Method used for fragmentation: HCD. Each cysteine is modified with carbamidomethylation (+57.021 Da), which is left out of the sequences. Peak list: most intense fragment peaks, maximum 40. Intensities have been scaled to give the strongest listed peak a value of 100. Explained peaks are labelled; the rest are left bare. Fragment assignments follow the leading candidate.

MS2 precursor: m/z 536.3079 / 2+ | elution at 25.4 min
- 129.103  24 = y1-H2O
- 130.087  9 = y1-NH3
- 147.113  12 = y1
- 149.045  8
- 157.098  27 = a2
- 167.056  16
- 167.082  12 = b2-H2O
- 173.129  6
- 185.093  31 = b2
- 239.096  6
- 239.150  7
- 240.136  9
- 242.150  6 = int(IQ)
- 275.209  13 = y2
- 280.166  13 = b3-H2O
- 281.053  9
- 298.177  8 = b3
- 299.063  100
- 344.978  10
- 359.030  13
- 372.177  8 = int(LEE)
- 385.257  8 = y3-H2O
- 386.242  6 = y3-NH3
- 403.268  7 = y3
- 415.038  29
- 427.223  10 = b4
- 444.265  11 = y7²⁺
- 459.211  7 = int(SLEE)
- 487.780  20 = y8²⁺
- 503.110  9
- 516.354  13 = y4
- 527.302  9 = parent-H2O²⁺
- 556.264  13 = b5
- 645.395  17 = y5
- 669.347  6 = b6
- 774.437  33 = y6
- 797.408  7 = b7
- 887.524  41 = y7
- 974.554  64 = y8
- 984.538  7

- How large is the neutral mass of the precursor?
  First m/z − 1.00728, then × 2: 1070.601 Da.

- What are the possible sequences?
  PSLEEIQKK
How sure: 99%
Other contenders: none

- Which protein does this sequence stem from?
  Stathmin-4 (STMN4, Q9H169), residues 89 to 97.

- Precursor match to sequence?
  Calculation gives m/z 536.3059, hence an error of +3.8 ppm.

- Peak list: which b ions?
  b2, b3, b4, b5, b6 and b7.

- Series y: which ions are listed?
  y1, y2, y3, y4, y5, y6, y7 and y8.